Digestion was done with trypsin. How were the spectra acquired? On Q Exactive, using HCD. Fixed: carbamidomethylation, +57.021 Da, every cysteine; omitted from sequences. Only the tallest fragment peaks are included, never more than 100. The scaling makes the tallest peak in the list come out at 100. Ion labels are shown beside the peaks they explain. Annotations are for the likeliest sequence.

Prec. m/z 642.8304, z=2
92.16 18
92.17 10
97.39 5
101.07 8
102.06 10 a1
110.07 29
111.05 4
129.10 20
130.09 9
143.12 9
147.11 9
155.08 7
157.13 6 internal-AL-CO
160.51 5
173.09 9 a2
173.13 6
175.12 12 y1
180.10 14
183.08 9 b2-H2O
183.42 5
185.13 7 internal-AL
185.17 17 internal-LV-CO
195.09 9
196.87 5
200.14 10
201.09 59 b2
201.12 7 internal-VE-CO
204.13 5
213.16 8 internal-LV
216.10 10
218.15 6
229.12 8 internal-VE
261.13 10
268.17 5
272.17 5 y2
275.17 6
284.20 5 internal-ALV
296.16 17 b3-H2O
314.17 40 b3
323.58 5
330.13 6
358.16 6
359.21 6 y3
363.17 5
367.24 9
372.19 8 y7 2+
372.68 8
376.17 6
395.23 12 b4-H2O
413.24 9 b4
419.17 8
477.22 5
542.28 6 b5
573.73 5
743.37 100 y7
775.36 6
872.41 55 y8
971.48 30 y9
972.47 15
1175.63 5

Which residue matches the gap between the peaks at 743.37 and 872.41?
Gap 129.04: glutamate (E), residue mass 129.04.

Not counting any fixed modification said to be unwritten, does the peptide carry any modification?
No reportable modification.

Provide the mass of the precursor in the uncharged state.
M = (m/z − 1.00728) × 2 = 1283.646 Da.

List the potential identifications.
EALVEPASESPR
Reliability: 99%

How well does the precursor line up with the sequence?
The theoretical value, m/z 642.8251, yields a relative error of +8.2 ppm.

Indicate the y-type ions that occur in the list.
y1, y2, y3, y7, y8 and y9.

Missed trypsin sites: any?
Zero missed sites.

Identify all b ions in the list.
b2, b3, b4 and b5.